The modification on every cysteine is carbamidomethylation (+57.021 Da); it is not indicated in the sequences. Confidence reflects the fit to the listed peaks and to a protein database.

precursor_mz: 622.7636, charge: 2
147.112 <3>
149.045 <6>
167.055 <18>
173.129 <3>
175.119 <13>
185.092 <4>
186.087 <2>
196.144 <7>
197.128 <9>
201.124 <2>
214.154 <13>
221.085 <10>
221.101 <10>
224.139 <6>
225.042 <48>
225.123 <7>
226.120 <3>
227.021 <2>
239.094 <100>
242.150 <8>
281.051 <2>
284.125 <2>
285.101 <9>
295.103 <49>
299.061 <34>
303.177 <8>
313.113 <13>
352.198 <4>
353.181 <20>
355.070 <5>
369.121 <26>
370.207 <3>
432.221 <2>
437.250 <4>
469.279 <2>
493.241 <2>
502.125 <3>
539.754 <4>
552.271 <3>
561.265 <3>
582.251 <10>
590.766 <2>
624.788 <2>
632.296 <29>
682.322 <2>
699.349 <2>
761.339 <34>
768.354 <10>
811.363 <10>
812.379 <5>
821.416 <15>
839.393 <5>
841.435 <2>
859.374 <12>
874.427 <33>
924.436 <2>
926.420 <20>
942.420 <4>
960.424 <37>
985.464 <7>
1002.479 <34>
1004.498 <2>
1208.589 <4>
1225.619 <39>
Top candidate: M(+15.99)HTCFDVYR
Confidence in the match: very likely, 90%
Mods: oxidation on M1
Molecular formula: C53H77N15O16S2
Calculated monoisotopic mass: 1243.5114 Da
Error: +1.0 ppm
Intensity explained: 12%
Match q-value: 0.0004
From protein: Exostosin-2 (EXT2, Q93063)
Location: 87-95
Protein's organism: Homo sapiens
Neutral mass: 1243.513 Da
Order not shown by the fragments: M1-H2, V7-Y8
Peak assignments: 175.119: y1; 221.101: b2-CH4SO; 285.101: b2; 437.250: y3; 552.271: y4; 590.766: precursor-CH4SO(2+); 682.322: y5-NH3; 699.349: y5; 859.374: y6; 942.420: y7-H2O; 960.424: y7

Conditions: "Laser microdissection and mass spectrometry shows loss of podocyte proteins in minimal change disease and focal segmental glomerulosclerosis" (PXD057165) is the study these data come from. Sample species: Homo sapiens. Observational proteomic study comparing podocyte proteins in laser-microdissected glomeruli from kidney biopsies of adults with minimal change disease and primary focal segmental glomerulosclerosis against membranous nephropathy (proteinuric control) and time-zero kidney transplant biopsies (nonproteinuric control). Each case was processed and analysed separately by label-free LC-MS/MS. Conditions of this sample: material: kidney glomeruli (laser-microdissected, FFPE biopsy); clinical group: membranous nephropathy. The proteins had been digested by trypsin. Acquisition was done on Q Exactive.